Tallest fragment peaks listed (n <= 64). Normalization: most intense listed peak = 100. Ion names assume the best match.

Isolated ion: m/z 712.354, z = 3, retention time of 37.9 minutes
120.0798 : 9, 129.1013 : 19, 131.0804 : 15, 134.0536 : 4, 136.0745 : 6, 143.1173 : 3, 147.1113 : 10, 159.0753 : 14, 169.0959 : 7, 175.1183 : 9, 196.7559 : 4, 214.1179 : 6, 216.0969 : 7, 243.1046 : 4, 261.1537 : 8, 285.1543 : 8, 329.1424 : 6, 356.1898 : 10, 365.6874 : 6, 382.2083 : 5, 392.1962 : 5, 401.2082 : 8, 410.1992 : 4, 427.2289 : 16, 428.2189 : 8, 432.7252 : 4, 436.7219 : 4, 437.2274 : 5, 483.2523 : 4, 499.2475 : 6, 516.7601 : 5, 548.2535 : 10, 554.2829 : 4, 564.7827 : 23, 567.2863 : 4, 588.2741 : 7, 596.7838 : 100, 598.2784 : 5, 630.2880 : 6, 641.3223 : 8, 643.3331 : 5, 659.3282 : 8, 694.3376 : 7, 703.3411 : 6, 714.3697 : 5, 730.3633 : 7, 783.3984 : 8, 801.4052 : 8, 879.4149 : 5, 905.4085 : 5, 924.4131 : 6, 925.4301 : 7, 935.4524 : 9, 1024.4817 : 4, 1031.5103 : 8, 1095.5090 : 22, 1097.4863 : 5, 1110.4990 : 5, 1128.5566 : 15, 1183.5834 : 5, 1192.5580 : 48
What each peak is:
m/z 120.0798: immonium F
m/z 129.1013: y1-H2O
m/z 131.0804: y2^2+
m/z 147.1113: y1
m/z 159.0753: b2
m/z 169.0959: int. AP
m/z 214.1179: int. AAA
m/z 261.1537: y2
m/z 285.1543: int. AAAA
m/z 329.1424: b4-H2O
m/z 499.2475: b6-H2O
m/z 548.2535: y10^2+
m/z 564.7827: y11-CH4SO^2+
m/z 588.2741: y11-NH3^2+
m/z 596.7838: y11^2+
m/z 641.3223: b8-H2O
m/z 659.3282: b8
m/z 694.3376: y14-H2O^2+
m/z 703.3411: y14^2+
m/z 730.3633: b9
m/z 783.3984: b10-H2O
m/z 801.4052: b10
m/z 924.4131: y8-NH3
m/z 1031.5103: y10-CH4SO
m/z 1095.5090: y10
m/z 1128.5566: y11-CH4SO
m/z 1192.5580: y11
Peptide: SASTVAAAAAAAPPGVDM[Oxidation]ATFNK
Conf.: fairly confident, 90%
Mods: oxidation on M18
Calculated mass: 2134.0365 Da
Matched intensity: 67%
Backbone bonds with an ion: 8 of 22
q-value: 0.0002
Order not fixed by the main ion series: S1-A2, S3-A8, P14-F21

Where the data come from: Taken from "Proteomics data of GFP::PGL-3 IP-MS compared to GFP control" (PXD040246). The sample was sourced from Caenorhabditis elegans. Embryo extracts incubated with GFP-Trap beads, washed, boiled in SDS buffer, SDS-PAGE and in-gel digestion; nanoLC (C18, 73-min gradient) on Orbitrap Exploris 480 with FAIMS Pro (CV -45/-65), DDA, label-free quantification. Enzyme used for proteolysis: trypsin. Mass spectrometer: Orbitrap Exploris 480. Fragmentation method: HCD.